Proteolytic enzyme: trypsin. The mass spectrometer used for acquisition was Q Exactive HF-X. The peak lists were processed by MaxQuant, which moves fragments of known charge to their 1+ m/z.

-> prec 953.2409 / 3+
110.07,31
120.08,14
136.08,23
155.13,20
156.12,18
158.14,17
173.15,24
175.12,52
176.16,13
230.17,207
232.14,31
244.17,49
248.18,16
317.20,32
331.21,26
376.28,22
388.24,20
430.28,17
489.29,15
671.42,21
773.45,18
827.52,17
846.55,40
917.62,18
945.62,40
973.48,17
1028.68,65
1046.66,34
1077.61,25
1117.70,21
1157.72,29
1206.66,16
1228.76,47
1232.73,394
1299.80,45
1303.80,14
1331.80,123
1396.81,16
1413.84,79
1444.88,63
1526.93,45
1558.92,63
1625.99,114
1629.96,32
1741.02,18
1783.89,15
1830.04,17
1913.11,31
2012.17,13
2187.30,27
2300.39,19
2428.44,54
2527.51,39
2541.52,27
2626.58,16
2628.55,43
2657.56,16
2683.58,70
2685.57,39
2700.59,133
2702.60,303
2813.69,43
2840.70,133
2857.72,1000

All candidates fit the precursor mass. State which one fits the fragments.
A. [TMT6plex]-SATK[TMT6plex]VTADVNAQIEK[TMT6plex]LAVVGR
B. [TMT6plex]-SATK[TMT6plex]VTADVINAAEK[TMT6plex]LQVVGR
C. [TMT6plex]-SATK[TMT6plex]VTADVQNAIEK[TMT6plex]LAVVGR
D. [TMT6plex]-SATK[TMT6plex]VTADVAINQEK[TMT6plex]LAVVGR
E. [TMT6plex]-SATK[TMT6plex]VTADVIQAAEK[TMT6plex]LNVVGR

Answer: B, [TMT6plex]-SATK[TMT6plex]VTADVINAAEK[TMT6plex]LQVVGR.

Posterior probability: 0.99
Fragment assignments:
m/z 175.12: y1
m/z 232.14: y2
m/z 331.21: y3
m/z 430.28: y4
m/z 671.42: y6
m/z 1028.68: y7
m/z 1157.72: y8
m/z 1228.76: y9
m/z 1299.80: y10
m/z 1413.84: y11
m/z 1526.93: y12
m/z 1625.99: y13
m/z 1741.02: y14
m/z 1913.11: y16
m/z 2012.17: y17
m/z 2541.52: y20
m/z 317.20: b1
m/z 388.24: b2
m/z 489.29: b3
m/z 846.55: b4
m/z 945.62: b5
m/z 1046.66: b6
m/z 1117.70: b7
m/z 1232.73: b8
m/z 1331.80: b9
m/z 1444.88: b10
m/z 1558.92: b11
m/z 1629.96: b12
m/z 1830.04: b14
m/z 2187.30: b15
m/z 2300.39: b16
m/z 2428.44: b17
m/z 2527.51: b18
m/z 2626.58: b19
m/z 1396.81: y11-NH3
m/z 917.62: a5
m/z 1303.80: a9
m/z 2857.72: precursor
m/z 230.17: whole tag